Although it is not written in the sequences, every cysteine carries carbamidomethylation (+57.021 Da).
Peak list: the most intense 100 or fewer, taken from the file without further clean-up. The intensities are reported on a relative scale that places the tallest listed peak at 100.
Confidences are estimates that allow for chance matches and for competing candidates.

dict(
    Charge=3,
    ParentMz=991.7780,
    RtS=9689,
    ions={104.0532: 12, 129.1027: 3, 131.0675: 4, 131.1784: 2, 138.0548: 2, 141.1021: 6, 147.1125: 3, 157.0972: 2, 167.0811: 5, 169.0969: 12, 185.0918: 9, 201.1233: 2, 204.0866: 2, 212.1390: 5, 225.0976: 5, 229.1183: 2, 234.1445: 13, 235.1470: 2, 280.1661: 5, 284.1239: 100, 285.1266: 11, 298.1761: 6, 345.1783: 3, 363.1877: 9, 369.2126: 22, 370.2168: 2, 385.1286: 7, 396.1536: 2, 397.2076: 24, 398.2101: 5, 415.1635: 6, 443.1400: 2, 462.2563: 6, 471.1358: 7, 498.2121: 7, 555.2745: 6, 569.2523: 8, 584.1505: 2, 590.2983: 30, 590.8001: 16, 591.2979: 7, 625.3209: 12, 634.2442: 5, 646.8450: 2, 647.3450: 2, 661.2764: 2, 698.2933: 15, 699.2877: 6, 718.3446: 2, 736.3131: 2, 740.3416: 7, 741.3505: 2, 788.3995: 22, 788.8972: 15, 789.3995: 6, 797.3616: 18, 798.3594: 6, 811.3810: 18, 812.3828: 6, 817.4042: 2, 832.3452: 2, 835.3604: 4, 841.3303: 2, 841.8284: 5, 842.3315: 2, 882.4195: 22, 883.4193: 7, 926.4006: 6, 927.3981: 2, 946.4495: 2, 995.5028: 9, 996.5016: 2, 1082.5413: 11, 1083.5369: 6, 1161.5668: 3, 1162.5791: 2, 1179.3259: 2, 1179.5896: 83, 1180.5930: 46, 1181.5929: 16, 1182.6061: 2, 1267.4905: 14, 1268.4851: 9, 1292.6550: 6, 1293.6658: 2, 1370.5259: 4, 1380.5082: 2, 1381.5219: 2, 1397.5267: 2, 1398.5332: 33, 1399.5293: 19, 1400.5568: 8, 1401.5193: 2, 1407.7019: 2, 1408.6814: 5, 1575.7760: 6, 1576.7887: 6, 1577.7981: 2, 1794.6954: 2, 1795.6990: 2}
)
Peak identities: 104.0532 (Imm-M) | 129.1027 (y1-H2O) | 141.1021 (internal PA-CO) | 147.1125 (y1) | 157.0972 (internal PS-CO) | 167.0811 (internal PS-H2O) | 169.0969 (internal PA) | 185.0918 (internal PS) | 201.1233 (internal SL) | 225.0976 (b2) | 229.1183 (internal EV) | 234.1445 (y2) | 235.1470 (y2 13C) | 280.1661 (internal LPS-H2O) | 284.1239 (internal PAD) | 285.1266 (internal PAD 13C) | 298.1761 (internal LPS) | 345.1783 (y3-H2O) | 363.1877 (y3) | 369.2126 (internal PSLA) | 370.2168 (internal PSLA 13C) | 385.1286 (b3) | 397.2076 (internal PADL) | 398.2101 (internal PADL 13C) | 415.1635 (internal MPAD) | 462.2563 (y4) | 471.1358 (internal EN[-17.0265]DE) | 498.2121 (b4) | 555.2745 (internal PSLAAD) | 569.2523 (b5) | 590.2983 (y11++) | 590.8001 (y11++ 13C) | 591.2979 (y11++ 13C2) | 625.3209 (y5) | 634.2442 (b11++) | 646.8450 (y12++) | 647.3450 (y12++ 13C) | 698.2933 (b6) | 740.3416 (y6) | 741.3505 (y6 13C) | 788.3995 (y15++) | 788.8972 (y15++ 13C) | 789.3995 (y15++ 13C2) | 797.3616 (b7) | 798.3594 (b7 13C) | 811.3810 (y7) | 812.3828 (y7 13C) | 841.3303 (b15++) | 882.4195 (y8) | 883.4193 (y8 13C) | 926.4006 (b8) | 927.3981 (b8 13C) | 995.5028 (y9) | 996.5016 (y9 13C) | 1082.5413 (y10) | 1083.5369 (y10 13C) | 1161.5668 (y11-H2O) | 1162.5791 (y11-H2O 13C) | 1179.5896 (y11) | 1180.5930 (y11 13C) | 1181.5929 (y11 13C2) | 1182.6061 (y11 13C3) | 1267.4905 (b11) | 1268.4851 (b11 13C) | 1380.5082 (b12-H2O) | 1381.5219 (b12-NH3) | 1398.5332 (b12) | 1399.5293 (b12 13C) | 1407.7019 (y13) | 1575.7760 (y15) | 1576.7887 (y15 13C) | 1577.7981 (y15 13C2)
Best hit: SHCLAEVEN[-17.0265]DEMPADLPSLAADYVESK
Certainty: 70%
Also possible: other [30%]
Precursor neutral mass: 2972.312 Da

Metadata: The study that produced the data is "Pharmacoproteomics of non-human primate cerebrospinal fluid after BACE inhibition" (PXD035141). The sample was taken from Macaca mulatta. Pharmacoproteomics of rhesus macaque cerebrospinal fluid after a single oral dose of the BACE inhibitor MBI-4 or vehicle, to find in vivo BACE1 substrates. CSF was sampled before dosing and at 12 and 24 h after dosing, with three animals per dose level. Conditions of this sample: material: cerebrospinal fluid. Peptides were generated by digestion with trypsin. Recorded with HCD fragmentation (instrument: Q Exactive).